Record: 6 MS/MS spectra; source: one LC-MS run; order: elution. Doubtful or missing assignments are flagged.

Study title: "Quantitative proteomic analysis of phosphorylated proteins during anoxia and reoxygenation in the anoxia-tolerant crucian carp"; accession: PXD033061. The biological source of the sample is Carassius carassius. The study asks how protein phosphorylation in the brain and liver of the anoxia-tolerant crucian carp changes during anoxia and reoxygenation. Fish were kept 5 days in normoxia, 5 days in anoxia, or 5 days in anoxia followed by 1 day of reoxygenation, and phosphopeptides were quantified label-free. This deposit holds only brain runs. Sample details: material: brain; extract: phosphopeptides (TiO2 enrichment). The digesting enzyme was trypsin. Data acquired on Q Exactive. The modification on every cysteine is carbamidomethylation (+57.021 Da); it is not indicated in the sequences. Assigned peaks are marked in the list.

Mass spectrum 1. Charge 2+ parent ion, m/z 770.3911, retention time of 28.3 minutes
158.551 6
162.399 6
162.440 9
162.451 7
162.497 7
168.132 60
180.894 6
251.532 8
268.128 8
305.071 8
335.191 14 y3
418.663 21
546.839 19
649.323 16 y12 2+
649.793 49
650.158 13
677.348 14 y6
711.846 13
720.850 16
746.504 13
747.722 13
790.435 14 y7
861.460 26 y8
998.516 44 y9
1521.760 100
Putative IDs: {"EINNAHAILNDSTK": 0.90}
Monoisotopic mass: 1538.7689 Da
Explained intensity: 25%
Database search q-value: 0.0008

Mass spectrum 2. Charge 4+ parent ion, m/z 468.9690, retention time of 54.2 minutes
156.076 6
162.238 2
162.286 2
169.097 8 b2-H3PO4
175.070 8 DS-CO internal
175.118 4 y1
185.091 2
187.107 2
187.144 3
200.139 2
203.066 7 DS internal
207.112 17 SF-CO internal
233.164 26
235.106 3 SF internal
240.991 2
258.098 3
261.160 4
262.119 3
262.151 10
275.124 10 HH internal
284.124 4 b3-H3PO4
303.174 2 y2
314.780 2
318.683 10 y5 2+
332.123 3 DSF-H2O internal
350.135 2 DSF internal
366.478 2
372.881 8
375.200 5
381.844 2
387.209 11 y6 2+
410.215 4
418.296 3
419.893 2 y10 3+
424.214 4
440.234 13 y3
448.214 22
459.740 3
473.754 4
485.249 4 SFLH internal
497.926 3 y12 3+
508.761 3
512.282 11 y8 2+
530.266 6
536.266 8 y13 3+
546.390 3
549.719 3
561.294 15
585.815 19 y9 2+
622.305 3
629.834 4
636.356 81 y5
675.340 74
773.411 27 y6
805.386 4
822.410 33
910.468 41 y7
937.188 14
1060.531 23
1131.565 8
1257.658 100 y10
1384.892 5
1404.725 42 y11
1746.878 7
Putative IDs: {"S(+79.97)VDSFSFLHHPVHQR": 0.70, "SVDS(+79.97)FSFLHHPVHQR": 0.25}
Positional isomers that this scan does not fully resolve.
Apparently also in the isolation window: IFNLGESR (2+, m/z 468.25): b2 261.160, y2 262.151, b3 375.200, y4 448.214, y5 561.294, y6 675.340, y7 822.410

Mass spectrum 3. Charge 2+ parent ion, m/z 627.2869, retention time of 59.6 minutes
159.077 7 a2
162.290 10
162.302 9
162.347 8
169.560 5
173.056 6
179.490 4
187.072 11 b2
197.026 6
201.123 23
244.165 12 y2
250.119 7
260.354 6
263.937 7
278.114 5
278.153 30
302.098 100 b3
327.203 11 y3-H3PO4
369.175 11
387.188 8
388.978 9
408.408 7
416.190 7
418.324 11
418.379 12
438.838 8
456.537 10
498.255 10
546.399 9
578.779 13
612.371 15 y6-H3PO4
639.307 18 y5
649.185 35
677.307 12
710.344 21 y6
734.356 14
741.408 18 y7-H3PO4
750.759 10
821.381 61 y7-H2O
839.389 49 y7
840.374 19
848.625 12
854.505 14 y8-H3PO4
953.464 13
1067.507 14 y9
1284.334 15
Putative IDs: {"ADDIEATIT(+79.97)PK": 0.95}
Monoisotopic mass: 1252.5588 Da
Explained intensity: 48%

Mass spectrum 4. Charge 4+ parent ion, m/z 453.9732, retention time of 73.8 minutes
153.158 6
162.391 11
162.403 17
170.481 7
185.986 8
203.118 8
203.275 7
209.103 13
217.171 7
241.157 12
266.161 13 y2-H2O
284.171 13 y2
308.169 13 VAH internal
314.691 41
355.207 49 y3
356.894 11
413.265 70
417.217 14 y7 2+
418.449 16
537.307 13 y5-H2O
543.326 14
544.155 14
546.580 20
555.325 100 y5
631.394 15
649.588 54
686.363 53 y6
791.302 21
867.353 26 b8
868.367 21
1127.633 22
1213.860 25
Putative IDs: {"NNSDHVEAIFMTVAHK": 0.90}
Monoisotopic mass: 1811.8625 Da
Explained intensity: 40%
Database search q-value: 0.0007

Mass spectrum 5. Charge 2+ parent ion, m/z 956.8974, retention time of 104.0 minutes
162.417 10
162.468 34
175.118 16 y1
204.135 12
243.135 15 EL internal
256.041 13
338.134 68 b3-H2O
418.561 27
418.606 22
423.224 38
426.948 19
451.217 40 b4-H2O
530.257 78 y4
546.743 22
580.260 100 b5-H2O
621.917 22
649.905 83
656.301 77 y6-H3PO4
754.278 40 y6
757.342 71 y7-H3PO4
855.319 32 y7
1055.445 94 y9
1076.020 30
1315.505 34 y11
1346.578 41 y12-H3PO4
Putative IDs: {"EPELEMESLTGS(+79.97)PEER": 0.90}
Monoisotopic mass: 1911.7809 Da
Explained intensity: 68%
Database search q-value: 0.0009

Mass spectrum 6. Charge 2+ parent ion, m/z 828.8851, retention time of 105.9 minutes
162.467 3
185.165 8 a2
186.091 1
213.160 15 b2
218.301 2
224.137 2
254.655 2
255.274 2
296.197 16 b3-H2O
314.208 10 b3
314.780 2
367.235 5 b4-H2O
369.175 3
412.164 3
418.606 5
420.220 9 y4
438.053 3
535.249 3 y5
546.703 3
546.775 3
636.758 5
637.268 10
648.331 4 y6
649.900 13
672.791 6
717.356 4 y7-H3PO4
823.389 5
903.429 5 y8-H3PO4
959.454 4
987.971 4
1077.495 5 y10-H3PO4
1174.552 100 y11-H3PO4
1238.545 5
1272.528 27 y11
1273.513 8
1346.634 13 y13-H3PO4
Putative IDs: {"VLTAPSSWS(+79.97)LDSGTR": 0.98}
Monoisotopic mass: 1655.7556 Da
Explained intensity: 71%